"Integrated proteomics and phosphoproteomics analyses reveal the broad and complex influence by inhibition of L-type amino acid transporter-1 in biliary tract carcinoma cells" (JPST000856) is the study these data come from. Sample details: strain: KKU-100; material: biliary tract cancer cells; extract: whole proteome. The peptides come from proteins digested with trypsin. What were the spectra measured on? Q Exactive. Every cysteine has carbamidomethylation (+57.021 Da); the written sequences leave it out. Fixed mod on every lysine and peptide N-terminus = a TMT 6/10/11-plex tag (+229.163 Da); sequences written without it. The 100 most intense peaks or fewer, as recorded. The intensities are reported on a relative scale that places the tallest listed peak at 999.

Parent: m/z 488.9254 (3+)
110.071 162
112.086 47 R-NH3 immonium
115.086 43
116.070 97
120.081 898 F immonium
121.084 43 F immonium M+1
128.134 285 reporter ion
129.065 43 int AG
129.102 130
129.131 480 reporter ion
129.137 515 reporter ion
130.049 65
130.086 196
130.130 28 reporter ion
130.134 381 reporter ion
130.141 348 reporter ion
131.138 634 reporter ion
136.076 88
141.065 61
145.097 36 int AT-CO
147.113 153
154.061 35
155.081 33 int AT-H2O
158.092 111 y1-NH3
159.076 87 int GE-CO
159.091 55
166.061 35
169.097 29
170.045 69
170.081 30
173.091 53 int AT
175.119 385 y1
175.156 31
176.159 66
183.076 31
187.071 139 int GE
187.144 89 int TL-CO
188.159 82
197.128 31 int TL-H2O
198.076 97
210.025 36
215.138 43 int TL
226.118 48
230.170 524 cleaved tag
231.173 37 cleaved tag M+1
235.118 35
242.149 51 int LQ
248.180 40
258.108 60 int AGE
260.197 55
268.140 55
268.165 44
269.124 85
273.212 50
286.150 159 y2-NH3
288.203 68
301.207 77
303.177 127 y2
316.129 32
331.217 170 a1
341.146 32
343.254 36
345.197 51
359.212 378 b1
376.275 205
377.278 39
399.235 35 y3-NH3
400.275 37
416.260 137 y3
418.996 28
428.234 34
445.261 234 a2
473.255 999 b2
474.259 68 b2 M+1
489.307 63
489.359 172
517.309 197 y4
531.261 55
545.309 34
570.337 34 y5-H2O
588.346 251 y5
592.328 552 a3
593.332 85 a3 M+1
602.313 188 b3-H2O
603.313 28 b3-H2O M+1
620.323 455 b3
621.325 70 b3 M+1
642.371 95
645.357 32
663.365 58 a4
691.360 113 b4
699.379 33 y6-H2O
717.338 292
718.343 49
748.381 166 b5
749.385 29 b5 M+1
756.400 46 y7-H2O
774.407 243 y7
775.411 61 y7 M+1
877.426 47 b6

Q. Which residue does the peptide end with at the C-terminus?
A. That is arginine (R).

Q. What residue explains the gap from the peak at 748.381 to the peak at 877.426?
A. The gap amounts to 129.045; the matching residue is glutamate (E) at residue mass 129.043.

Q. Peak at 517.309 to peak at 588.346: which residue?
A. Delta = 71.037; match: alanine (A) (residue mass 71.037).

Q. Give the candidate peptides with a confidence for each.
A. ENFAGEATLQR (99%)

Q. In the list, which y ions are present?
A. y1, y2, y3, y4, y5 and y7.

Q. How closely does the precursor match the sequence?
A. Taking 488.9263 as the calculated m/z, the error equals -1.9 ppm.

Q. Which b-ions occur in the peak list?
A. b1, b2, b3, b4, b5 and b6.

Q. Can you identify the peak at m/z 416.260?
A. The ion y3 gives the peak at m/z 416.260; it corresponds to the last 3 residues (LQR), charge 1+.